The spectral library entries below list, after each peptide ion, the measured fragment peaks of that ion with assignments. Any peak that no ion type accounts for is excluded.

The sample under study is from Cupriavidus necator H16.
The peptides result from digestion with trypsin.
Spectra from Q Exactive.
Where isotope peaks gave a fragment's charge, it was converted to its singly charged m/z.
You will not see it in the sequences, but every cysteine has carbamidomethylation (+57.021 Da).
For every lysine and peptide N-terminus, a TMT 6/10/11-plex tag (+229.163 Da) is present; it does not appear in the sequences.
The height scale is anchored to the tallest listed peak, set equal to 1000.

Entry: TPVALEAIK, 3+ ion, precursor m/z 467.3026
102.056 [257] <imm(E)>;
157.134 [110] <internal AL-CO>;
169.134 [22] <internal PV-CO>;
173.093 [29] <internal EA-CO>;
183.077 [18] <internal EA-H2O>;
185.129 [54] <internal AL>;
197.130 [22] <internal PV>;
201.088 [25] <internal EA>;
215.140 [53] <internal LE-CO>;
230.171 [388] <cleaved tag>;
243.135 [74] <internal LE>;
245.185 [27] <y2++>;
268.167 [32] <internal PVA>;
303.225 [55] <a1+>;
314.172 [21] <internal ALE>;
331.219 [317] <b1+>;
359.251 [22] <y1-NH3+>;
376.277 [881] <y1+>;
400.278 [19] <a2+>;
428.273 [17] <b2+>;
489.362 [396] <y2+>;
499.346 [133] <a3+>;
527.341 [387] <b3+>;
560.399 [353] <y3+>;
570.383 [93] <a4+>;
598.378 [1000] <b4+>;
671.431 [67] <y4-H2O+>;
683.467 [49] <a5+>;
689.441 [154] <y4+>;
711.462 [284] <b5+>;
802.526 [16] <y5+>;
812.509 [20] <a6+>;
840.504 [99] <b6+>;
911.541 [36] <b7+>
Confidence: 99%

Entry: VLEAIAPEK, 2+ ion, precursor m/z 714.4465
102.056 [66] <imm(E)>;
230.171 [1000] <cleaved tag>;
298.139 [26] <internal APE>;
301.245 [240] <a1+>;
314.171 [25] <internal LEA>;
329.240 [348] <b1+>;
376.278 [352] <y1+>;
414.330 [21] <a2+>;
442.324 [161] <b2+>;
505.319 [33] <y2+>;
543.374 [41] <a3+>;
571.367 [285] <b3+>;
602.373 [521] <y3+>;
614.412 [25] <a4+>;
624.396 [21] <b4-H2O+>;
642.404 [335] <b4+>;
673.409 [290] <y4+>;
727.494 [37] <a5+>;
755.488 [239] <b5+>;
786.495 [72] <y5+>;
826.526 [191] <b6+>;
857.533 [85] <y6+>;
986.573 [69] <y7+>;
1099.658 [87] <y8+>;
1427.896 [848] <parent+>
Confidence: 99%